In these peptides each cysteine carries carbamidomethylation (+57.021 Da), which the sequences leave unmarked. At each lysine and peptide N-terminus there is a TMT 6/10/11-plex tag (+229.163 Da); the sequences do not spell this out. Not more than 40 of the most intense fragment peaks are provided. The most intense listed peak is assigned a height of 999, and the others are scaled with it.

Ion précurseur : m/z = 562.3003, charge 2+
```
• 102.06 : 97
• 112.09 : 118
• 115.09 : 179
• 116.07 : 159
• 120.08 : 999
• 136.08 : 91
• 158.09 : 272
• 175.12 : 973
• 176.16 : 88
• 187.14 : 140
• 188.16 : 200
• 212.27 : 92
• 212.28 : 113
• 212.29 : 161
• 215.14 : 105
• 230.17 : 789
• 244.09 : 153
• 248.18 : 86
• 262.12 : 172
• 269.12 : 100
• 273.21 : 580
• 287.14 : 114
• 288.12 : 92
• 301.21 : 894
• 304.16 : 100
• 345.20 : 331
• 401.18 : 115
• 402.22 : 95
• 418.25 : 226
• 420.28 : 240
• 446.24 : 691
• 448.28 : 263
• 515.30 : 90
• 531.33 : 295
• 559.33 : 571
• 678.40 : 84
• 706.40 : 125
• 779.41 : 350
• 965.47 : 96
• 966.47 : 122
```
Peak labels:
* 175.12 = y1 +R
* 304.16 = y2 +E
* 779.41 = y6
* 345.20 = b1 +D
* 446.24 = b2 +T
* 559.33 = b3 +L
* 706.40 = b4 +F
* 158.09 = y1-NH3
* 287.14 = y2-NH3
* 401.18 = y3-NH3
* 418.25 = a2
* 531.33 = a3
* 678.40 = a4
* 187.14 = int. TL-CO
* 215.14 = int. TL
* 244.09 = int. NE
* 262.12 = int. FN
* 102.06 = Imm-E
* 112.09 = Imm-R-NH3
* 120.08 = Imm-F
* 230.17 = cleaved tag
Assignment: DTLFNER
Estimated probability: 99%
Theoretical neutral mass: 1122.5872 Da
Precursor error: -1.0 ppm
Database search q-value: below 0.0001
Protein match: RE25723p (Dmel\CG8173, Q9VX24)
Organism: Drosophila melanogaster
Order taken from the database: none

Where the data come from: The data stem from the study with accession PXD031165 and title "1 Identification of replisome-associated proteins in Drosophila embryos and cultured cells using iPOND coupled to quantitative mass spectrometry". The origin of the sample is Drosophila melanogaster. Sample conditions: material: whole embryos; time: 3-5 h after egg laying (post-MZT); extract: iPOND streptavidin pull-down of EdU-labelled nascent chromatin; multiplexed conditions: EdU pulse and thymidine chase replicates. Digestion was done with trypsin. Fragmentation used: HCD.